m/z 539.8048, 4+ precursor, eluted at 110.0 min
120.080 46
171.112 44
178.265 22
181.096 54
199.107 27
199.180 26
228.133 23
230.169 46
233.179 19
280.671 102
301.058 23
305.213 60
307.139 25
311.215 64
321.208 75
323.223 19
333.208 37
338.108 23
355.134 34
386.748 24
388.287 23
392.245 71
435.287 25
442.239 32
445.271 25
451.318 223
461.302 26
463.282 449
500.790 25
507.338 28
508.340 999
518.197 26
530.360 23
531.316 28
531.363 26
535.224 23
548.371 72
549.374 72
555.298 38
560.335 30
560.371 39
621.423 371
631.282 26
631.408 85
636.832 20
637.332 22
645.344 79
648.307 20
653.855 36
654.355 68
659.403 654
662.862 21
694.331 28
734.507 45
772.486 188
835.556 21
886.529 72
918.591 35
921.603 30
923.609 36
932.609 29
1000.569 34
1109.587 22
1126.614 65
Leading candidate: [TMTpro]-SAPVINNGS[Phospho]PTILGK[TMTpro] (99%)
Modifications: a TMTpro tag on the N-terminus, phosphorylation on S9 and a TMTpro tag on K15
Formula: C80[13C]14H161N20[15N]4O30P
Precursor error: +0.1 ppm
Share of listed intensity explained: 72%
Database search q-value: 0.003
Measured neutral mass: 2155.190 Da
Stretches of unproven order: G8-S9
What each peak is: y2 = 508.340; b4 = 659.403; b2 = 463.282; y3 = 621.423; y1 = 451.318; b5 = 772.486; a4 = 631.408; b6 = 886.529; b1 = 392.245; b9-H3PO4 = 1126.614; y3++ = 311.215; tag ion = 305.213; int. PT-H2O = 181.096; y4 = 734.507; int. LG = 171.112; b7 = 1000.569; b3 = 560.335; y6 = 932.609; int. PT = 199.107; b2-H2O = 445.271; a2 = 435.287; int. IN = 228.133; y5 = 835.556

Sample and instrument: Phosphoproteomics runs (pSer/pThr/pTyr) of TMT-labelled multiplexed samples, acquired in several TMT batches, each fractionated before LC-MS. The sample: fraction: 1. For digestion, trypsin was used. Fragmentation = HCD.